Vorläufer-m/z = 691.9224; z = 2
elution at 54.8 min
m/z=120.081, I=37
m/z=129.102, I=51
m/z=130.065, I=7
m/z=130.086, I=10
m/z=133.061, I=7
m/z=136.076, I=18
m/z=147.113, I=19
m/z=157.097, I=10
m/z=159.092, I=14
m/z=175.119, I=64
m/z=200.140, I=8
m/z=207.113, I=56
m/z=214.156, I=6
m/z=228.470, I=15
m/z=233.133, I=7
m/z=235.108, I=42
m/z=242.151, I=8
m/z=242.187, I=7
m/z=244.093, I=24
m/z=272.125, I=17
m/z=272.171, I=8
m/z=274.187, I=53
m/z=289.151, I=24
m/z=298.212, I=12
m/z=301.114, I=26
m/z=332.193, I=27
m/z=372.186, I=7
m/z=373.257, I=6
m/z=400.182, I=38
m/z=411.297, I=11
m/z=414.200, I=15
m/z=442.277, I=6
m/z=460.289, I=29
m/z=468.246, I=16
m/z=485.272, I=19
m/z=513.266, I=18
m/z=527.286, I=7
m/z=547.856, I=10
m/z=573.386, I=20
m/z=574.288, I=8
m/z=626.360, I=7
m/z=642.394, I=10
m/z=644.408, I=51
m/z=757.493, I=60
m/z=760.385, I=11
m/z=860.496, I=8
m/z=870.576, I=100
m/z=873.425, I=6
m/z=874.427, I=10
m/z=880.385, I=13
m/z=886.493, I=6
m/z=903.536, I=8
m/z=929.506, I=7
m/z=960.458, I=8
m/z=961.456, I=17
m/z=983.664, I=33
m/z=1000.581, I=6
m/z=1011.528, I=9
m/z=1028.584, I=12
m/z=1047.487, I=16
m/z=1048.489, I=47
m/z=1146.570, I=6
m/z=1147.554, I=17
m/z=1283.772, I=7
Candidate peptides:
#1 VGDQILLAIKGQK (99%)
Formula: C62H111N17O18; Intensity explained: 46%; Bond coverage: 10 of 12; From protein: Large ribosomal subunit protein uL14m (MRPL14, Q6P1L8); Position in protein: 69-81; Organism: Homo sapiens
Peak annotations: [(147.113, "y1"), (332.193, "y3"), (460.289, "y4"), (644.408, "y6"), (757.493, "y7"), (870.576, "y8"), (983.664, "y9"), (1283.772, "y12"), (642.394, "y12²⁺"), (157.097, "b2"), (272.125, "b3"), (400.182, "b4"), (513.266, "b5"), (130.086, "y1-NH3"), (442.277, "y4-H2O"), (547.856, "y10-NH3²⁺"), (129.102, "a2"), (372.186, "a4"), (485.272, "a5"), (298.212, "internal LLA"), (301.114, "internal GDQ"), (411.297, "internal ILLA"), (414.200, "internal GDQI")]

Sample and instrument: The analysed material came from Homo sapiens. Sample conditions: strain: HEK-293T; material: nuclear extract; extract: mNeonGreen-Trap immunoprecipitation. Cleavage enzyme: trypsin. Mass spectrometer Orbitrap Exploris 480, fragmentation HCD.